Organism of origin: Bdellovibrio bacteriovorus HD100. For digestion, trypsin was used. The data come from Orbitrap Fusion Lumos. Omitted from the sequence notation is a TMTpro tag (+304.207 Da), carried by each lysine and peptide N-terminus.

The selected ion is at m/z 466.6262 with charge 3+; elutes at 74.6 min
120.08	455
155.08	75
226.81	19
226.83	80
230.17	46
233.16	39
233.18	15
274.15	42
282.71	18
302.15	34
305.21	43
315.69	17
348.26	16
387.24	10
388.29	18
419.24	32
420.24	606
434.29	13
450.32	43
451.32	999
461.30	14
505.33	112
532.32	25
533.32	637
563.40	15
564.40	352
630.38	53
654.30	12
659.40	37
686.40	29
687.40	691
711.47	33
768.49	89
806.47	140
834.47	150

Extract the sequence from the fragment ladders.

For the precursor at m/z 466.6262 in charge state 3+, the neutral mass is 1396.857 Da.

y ions: C-terminus first, starting mass water plus a proton (19.018):
y1 451.32: +432.30 = K(+304.21)
y2 564.40: +113.08 = L/I
y3 711.47: +147.07 = F
y4 768.49: +57.02 = G
Difference between MH+ and the last y ion: 629.37 = an unread stretch

b ions, from the N-terminus, starting at a proton (1.007):
b1 420.24: +419.23 = D with the terminal +304.21
b2 533.32: +113.08 = L/I
b3 630.38: +97.06 = P
b4 687.40: +57.02 = G
b5 834.47: +147.07 = F
Between the last b ion and the whole peptide (MH+ - H2O): 545.38 = a gap, perhaps K(+304.21) + L/I

The matched sequence, DIPGFIK, has a theoretical mass of 1396.858 Da. Caveat: nothing in these steps tells L from I.

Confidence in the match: almost certain, 99%
Ion assignments: imm. F at 120.08 | internal-PG at 155.08 | y2++ at 282.71 | internal-PGF at 302.15 | whole tag at 305.21 | b1+ at 420.24 | y1-NH3+ at 434.29 | y1+ at 451.32 | a2+ at 505.33 | b2+ at 533.32 | y2+ at 564.40 | b3+ at 630.38 | a4+ at 659.40 | b4+ at 687.40 | y3+ at 711.47 | y4+ at 768.49 | a5+ at 806.47 | b5+ at 834.47